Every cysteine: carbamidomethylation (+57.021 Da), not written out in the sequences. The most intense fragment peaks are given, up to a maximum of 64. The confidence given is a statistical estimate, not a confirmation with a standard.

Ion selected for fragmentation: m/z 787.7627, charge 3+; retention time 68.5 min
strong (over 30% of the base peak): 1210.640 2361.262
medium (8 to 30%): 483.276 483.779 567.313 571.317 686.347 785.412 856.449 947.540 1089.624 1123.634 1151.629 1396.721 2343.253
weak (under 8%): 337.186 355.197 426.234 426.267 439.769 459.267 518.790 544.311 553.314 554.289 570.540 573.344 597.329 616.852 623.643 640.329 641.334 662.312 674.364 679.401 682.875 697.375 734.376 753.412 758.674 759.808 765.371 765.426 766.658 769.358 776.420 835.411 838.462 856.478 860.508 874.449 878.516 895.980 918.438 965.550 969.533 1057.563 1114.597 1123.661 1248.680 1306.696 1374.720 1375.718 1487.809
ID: RVVVSHSLSWPGSLAVDPIGER, fairly high
Modifications: none
Molecular formula: C105H169N31O31
Neutral mass: 2360.266 Da
Residues whose order the peaks leave open: R1-S7, G12-S13, P18-R22
Marked peaks: y5 (571.317), y6 (686.347), y7 (785.412), y8 (856.449), y9 (969.533), y12 (1210.640), y13 (1396.721), b7 (765.426), b8 (878.516), b8++ (439.769), b9 (965.550), b9++ (483.276), b10 (1151.629), b11 (1248.680), b14++ (753.412), b16++ (838.462), b17++ (895.980), y5-H2O (553.314), y5-NH3 (554.289), b8-H2O (860.508), b9-H2O (947.540), b10-H2O++ (567.313), b13-H2O (1374.720), b13-NH3 (1375.718), b14-H2O (1487.809), a10 (1123.634), prec (2361.262), int PGSL (355.197), int PGSLA (426.234), b9++ isotope (483.779)

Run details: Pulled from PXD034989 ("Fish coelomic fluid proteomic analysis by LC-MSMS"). The digest was prepared with trypsin. The measurements were made on timsTOF Pro.